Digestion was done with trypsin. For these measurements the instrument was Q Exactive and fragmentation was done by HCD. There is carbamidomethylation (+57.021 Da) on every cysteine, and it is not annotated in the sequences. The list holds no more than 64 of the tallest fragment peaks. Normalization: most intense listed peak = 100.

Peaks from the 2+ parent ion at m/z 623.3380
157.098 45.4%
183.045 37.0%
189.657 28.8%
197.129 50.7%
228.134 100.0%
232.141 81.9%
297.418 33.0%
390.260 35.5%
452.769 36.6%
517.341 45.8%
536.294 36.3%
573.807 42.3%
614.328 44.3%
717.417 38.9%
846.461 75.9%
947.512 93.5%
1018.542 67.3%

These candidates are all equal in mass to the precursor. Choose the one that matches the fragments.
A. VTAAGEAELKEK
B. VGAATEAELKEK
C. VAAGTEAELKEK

B, namely VGAATEAELKEK. Matched b and y ions by option: 4 for A, 8 for B and 5 for C.

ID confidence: very strong, 99%
Fragment matches:
y4 517.341
y6 717.417
y7 846.461
y8 947.512
y9 1018.542
y11^2 573.807
b2 157.098
b3 228.134
y10-18^2 536.294
precursor-18^2 614.328